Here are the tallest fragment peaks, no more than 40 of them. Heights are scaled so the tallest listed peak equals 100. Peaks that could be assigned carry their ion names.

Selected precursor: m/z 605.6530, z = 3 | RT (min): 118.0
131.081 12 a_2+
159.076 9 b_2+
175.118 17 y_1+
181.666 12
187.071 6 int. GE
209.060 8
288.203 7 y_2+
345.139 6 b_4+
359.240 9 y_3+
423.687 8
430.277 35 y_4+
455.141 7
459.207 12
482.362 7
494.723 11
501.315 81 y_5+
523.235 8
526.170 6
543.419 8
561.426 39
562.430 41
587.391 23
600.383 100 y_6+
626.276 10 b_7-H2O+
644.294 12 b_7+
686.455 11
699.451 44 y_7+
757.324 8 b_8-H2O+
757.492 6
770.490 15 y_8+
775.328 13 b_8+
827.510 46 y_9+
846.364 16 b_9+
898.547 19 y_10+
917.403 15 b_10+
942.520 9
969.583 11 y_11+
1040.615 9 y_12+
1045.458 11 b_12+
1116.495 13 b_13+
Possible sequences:
1. SAGELDAMAAAGAVVAAALR (99%)
Mods: none
Calculated monoisotopic mass: 1813.9356 Da
Mass error: +0.8 ppm
Matched intensity: 71%
Bond coverage: 15 of 19
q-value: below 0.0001
Protein's organism: Mycobacterium tuberculosis
Precursor neutral mass: 1813.937 Da
Order not fixed by the main ion series: S1-A2, G3-E4, L5-A7

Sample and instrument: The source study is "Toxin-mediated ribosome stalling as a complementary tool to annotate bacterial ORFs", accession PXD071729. This sample is of Mycobacterium tuberculosis H37Rv origin. The study uses induction of the ribosome-stalling toxin VapC4 in Mycobacterium tuberculosis to find newly synthesized proteins and help annotate open reading frames. A vapC4 expression plasmid was induced (or not) with anhydrotetracycline in a parental strain and a vapBC4 deletion strain, and nascent proteins were labelled and enriched. Digestion was done with trypsin. Instrument: Orbitrap Eclipse.